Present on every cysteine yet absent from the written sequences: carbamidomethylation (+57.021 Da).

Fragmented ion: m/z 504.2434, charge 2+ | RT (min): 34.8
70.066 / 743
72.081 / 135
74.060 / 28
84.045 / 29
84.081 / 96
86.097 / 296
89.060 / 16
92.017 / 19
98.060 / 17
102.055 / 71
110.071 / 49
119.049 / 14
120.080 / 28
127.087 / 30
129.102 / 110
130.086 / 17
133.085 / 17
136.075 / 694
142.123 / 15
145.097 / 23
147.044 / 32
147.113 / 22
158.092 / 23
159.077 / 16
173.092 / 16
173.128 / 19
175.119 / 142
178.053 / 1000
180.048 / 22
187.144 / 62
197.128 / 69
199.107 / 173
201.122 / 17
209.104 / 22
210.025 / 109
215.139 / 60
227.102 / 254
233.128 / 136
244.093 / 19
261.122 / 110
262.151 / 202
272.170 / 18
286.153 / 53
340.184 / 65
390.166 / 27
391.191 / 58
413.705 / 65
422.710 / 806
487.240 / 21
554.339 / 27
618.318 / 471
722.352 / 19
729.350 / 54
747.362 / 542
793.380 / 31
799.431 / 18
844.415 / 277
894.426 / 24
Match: YPELNESR
P(correct): 99%
Modifications: none
Formula: C43H66N12O16
Precursor error: +0.3 ppm
Cleavages seen: 6 of 7
Protein match: Elongation factor Tu (tuf, A0A9R0NR97)
Residues: 40-47
Species: Amycolatopsis mediterranei
Residues the ladder does not order: L4-N5
Matched peaks: 70.066 is imm P, 84.045 is imm E-H2O, 86.097 is imm L/I, 102.055 is imm E, 136.075 is imm Y, 158.092 is y1-NH3, 175.119 is y1, 199.107 is internal PE-CO, 227.102 is internal PE, 233.128 is a2, 244.093 is internal NE, 261.122 is b2, 262.151 is y2, 340.184 is internal PEL, 390.166 is b3, 391.191 is y3, 413.705 is y7-H2O^2, 422.710 is y7^2, 618.318 is y5, 729.350 is y6-H2O, 747.362 is y6, 844.415 is y7

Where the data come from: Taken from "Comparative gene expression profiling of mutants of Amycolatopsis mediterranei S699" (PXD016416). The sample was sourced from Amycolatopsis mediterranei S699. Experimental condition: material: cells. Peptides were produced with trypsin as the protease. What were the spectra measured on? Q Exactive.